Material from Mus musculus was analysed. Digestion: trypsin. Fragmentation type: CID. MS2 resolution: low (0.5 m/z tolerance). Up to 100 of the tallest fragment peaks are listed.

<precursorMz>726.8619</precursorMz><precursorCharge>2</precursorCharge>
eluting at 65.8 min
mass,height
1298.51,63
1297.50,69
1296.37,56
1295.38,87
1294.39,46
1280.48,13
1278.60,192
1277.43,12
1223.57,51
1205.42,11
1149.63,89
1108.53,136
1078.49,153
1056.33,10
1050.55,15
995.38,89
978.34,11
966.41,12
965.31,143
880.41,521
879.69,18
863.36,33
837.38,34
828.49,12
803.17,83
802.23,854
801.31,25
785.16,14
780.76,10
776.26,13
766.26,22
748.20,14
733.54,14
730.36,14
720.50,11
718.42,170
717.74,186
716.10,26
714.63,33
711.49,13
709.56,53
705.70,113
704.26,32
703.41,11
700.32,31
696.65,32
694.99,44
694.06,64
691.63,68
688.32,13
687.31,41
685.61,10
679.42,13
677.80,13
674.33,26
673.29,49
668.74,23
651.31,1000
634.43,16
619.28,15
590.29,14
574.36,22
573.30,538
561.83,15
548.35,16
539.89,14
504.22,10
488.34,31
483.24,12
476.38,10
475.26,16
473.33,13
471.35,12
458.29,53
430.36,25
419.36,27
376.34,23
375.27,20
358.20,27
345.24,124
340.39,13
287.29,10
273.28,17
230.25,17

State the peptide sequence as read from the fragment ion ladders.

The precursor, m/z 726.8619 with charge state 2+, has neutral mass 1451.709 Da.

y ladder (C-terminus first), start = water + proton (19.018):
y? 488.34: +469.32 = a gap (residues unknown)
y? 651.31: +162.97 = Y
y? 766.26: +114.95 = D
y? 880.41: +114.15 = N
y? 995.38: +114.97 = D
y? 1108.53: +113.15 = L/I
Remaining mass between the last y ion and MH+: 344.19 = D with the terminal +229.16

Beginning at a proton (1.007), read the b ions from the N-terminus:
b1 345.24: +344.23 = D with the terminal +229.16
b2 458.29: +113.05 = L/I
b3 573.30: +115.01 = D
b4 687.31: +114.01 = N
b5 802.23: +114.92 = D
b6 965.31: +163.08 = Y
b7 1078.49: +113.18 = L/I
b8 1149.63: +71.14 = A
b9 1278.60: +128.97 = E
Subtracting water and the last b ion from MH+: 156.11 = R

The match is [+229.1629]-DIDNDYLAER (calculated mass 1451.710 Da). Note that the steps do not separate L from I.

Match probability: 99%
Annotation: b1 345.24; y3-NH3 358.20; a2 430.36; b2 458.29; y4 488.34; b3 573.30; b3 isotope 574.36; y5 651.31; b4 687.31; b4 isotope 688.32; p-H2O++ 717.74; y6 766.26; b5 802.23; b5 isotope 803.17; y7-NH3 863.36; y7 880.41; b6 965.31; b6 isotope 966.41; y8 995.38; b7 1078.49; y9 1108.53; b8 1149.63; b9 1278.60